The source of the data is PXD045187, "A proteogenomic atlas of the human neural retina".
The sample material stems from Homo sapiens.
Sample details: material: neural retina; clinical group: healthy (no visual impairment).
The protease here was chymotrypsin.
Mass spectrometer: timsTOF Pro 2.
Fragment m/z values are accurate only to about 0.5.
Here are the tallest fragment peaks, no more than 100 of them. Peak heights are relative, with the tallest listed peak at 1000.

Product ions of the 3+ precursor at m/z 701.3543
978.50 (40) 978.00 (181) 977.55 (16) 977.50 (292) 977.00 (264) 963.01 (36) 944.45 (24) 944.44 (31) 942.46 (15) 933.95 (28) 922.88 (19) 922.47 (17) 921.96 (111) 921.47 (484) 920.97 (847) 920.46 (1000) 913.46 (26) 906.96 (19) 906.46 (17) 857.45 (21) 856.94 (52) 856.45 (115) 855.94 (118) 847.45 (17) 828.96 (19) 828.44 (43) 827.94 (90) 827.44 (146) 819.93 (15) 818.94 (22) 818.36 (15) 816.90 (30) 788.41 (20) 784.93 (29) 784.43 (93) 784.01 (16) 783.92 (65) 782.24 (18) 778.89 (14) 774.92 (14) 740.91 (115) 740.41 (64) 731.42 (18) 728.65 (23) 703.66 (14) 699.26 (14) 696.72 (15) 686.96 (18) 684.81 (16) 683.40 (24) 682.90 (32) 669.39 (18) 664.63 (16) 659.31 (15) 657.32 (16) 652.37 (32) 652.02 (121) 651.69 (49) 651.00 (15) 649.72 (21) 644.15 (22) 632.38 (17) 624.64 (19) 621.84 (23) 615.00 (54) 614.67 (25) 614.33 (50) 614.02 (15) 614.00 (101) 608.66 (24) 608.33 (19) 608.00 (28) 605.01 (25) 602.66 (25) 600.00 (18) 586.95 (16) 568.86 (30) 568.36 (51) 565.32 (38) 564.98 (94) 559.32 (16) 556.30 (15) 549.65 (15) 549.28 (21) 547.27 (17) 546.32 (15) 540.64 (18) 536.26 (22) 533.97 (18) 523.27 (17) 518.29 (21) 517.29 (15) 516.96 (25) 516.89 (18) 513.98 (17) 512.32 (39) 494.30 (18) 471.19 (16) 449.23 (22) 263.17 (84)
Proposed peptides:
1. ARGLEPERIIGATDSSGELM (99%)
Chemical formula: C87H148N26O32S
Calculated monoisotopic mass: 2101.0474 Da
Error: -3.0 ppm
Intensity explained: 33%
Measured neutral mass: 2101.041 Da
Cleavage: one end was not made by the enzyme
Stretches of unproven order: A1-I10, G11-T13, D14-S15
Fragment annotation:
| m/z | ion |
|---|---|
| 263.17 | y2 |
| 449.23 | y4 |
| 536.26 | y5 |
| 568.36 | b10²⁺ |
| 682.90 | b13²⁺ |
| 783.92 | b15²⁺ |
| 827.44 | b16²⁺ |
| 855.94 | b17²⁺ |
| 920.46 | b18²⁺ |
| 614.00 | b18³⁺ |
| 977.50 | b19²⁺ |
| 652.02 | b19³⁺ |
| 518.29 | y5-H2O |